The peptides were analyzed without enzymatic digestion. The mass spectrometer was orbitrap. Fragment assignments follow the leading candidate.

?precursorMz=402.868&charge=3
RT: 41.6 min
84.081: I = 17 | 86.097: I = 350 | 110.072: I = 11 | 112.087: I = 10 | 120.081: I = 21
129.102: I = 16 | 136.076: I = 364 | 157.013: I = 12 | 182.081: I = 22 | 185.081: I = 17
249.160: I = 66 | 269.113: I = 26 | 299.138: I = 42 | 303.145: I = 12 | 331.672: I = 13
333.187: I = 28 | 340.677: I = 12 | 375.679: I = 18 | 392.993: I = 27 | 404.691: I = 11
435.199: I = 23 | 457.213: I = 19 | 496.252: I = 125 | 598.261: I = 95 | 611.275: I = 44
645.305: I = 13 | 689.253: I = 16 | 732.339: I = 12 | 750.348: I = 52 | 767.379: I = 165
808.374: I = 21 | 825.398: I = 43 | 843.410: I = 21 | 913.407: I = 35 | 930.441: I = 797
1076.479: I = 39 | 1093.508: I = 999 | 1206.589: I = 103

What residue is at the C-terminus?
The residue is tyrosine (Y).

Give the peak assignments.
{"y1": 182.081, "y2": 269.113, "y4": 496.252, "y5": 611.275, "y6": 767.379, "y7": 930.441, "y8": 1093.508, "y6-NH3": 750.348, "y6-NH3^2": 375.679, "y7-NH3^2": 457.213, "y8-NH3": 1076.479, "a2": 249.160, "prec": 1206.589, "int(YRD)": 435.199, "int(YYRD)": 598.261, "L/I immonium": 86.097, "R-NH3 immonium": 112.087, "Y immonium": 136.076}

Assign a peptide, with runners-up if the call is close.
* LYYRDARSY - firm